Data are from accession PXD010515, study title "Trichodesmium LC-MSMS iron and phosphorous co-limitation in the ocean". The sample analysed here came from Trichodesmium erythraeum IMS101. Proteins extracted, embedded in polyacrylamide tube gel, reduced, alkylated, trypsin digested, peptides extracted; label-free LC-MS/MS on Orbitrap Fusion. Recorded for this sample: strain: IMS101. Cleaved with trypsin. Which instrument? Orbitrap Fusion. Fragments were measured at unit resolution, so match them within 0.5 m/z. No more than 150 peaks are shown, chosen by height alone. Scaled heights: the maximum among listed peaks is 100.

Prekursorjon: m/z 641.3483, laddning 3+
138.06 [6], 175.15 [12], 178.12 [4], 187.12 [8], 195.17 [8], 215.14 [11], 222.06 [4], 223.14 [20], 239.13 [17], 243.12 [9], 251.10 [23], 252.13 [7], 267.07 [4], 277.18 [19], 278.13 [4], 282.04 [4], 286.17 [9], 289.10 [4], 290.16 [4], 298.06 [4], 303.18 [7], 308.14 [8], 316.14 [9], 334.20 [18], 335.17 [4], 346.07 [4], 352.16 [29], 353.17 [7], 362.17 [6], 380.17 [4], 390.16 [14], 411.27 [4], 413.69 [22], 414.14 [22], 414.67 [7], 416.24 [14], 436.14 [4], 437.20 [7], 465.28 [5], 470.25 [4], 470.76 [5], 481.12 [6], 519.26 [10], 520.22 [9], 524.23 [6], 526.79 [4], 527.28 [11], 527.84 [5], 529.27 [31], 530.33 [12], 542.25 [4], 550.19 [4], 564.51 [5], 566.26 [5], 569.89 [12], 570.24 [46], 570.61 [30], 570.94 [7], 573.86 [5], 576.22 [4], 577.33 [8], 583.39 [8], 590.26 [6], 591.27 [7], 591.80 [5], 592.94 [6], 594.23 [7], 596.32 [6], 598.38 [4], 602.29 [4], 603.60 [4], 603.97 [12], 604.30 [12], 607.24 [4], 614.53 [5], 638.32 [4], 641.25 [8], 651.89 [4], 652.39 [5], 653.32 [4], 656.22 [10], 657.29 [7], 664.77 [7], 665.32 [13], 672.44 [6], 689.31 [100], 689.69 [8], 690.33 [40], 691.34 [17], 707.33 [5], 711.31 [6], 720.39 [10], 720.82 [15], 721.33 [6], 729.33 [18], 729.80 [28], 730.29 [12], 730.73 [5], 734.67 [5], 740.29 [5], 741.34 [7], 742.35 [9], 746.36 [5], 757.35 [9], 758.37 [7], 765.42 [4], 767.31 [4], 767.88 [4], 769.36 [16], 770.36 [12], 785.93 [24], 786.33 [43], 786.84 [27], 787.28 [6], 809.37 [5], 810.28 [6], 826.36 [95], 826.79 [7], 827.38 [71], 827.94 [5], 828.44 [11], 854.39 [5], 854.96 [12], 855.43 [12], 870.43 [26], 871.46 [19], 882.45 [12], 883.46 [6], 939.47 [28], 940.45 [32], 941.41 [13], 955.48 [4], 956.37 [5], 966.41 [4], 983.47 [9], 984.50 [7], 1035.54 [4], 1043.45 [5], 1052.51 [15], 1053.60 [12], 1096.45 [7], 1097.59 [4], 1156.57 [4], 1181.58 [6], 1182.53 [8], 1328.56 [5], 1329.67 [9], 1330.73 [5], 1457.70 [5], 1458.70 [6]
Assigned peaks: 689.31 = y5, 826.36 = y6, 570.24 = y13+++, 786.33 = y12++, 529.27 = y4, 352.16 = b3, 939.47 = y7, 729.80 = y11++, 870.43 = b7, 413.69 = y6++, 334.20 = b3-H2O, 1052.51 = y8, 416.24 = y3, 665.32 = y10++, 1053.60 = y8 13C, 175.15 = y1, 530.33 = y4 13C, 215.14 = b2, 527.28 = y8++, 720.39 = y11-H2O++, 983.47 = b8, 286.17 = y2-NH3, 187.12 = a2, 741.34 = b6, 353.17 = b3 13C, 591.27 = y9++, 594.23 = b5, 984.50 = b8 13C, 303.18 = y2, 1181.58 = y9, 1458.70 = y11 13C, 1457.70 = y11, 465.28 = b4, 854.39 = y13++, 809.37 = y6-NH3, 470.25 = y7++, 576.22 = b5-H2O
Putative IDs:
  LTHLEFELLHC[+57.0215]LLQR (0.99)
Modifications: carbamidomethylation on C11 | Molecular formula: C87H140N24O23S | Theoretical neutral mass: 1921.0244 Da | Bond coverage: 13 of 14 | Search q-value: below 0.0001 | Protein: DNA-binding dual master transcriptional regulator RpaA (Tery_4937, Q10V72) | Protein's organism: Trichodesmium erythraeum | Observed mass: 1921.023 Da